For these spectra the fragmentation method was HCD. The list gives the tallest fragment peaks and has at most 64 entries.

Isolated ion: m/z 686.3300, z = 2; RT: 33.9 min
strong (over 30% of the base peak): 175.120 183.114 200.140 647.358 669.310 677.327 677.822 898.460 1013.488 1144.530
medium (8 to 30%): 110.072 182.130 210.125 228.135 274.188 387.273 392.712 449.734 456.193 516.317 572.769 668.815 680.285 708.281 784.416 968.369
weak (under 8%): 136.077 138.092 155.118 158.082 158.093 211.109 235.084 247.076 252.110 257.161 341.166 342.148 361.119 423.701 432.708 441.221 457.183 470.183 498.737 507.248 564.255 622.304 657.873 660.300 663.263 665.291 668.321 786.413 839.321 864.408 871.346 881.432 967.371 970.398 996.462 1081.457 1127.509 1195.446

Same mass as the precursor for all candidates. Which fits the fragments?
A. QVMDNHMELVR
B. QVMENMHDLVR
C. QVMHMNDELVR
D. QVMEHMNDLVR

Option: A; peptide: QVMDNHMELVR. The number of matched b and y ions is 15 for A, 9 for B, 10 for C and 9 for D.

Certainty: good, 90%
Annotation: 677.822: p-NH3^2+ | 1144.530: y9 | 677.327: p-H2O^2+ | 647.358: y5 | 200.140: a2 | 175.120: y1 | 1013.488: y8 | 898.460: y7 | 784.416: y6 | 516.317: y4 | 572.769: y9^2+ | 387.273: y3 | 210.125: b2-H2O | 228.135: b2 | 708.281: b6-NH3 | 110.072: imm H | 392.712: y6^2+ | 449.734: y7^2+ | 456.193: b4-H2O | 274.188: y2 | 968.369: b8-NH3 | 507.248: y8^2+ | 622.304: y10^2+ | 1081.457: b9-NH3 | 247.076: internal-MD | 441.221: y7-NH3^2+ | 1127.509: y9-NH3 | 839.321: b7-NH3 | 881.432: y7-NH3 | 252.110: internal-NH | 996.462: y8-NH3 | 564.255: y9-NH3^2+ | 341.166: b3-H2O | 342.148: b3-NH3 | 498.737: y8-NH3^2+ | 361.119: internal-MDN | 158.093: y1-NH3 | 257.161: y2-NH3 | 211.109: b2-NH3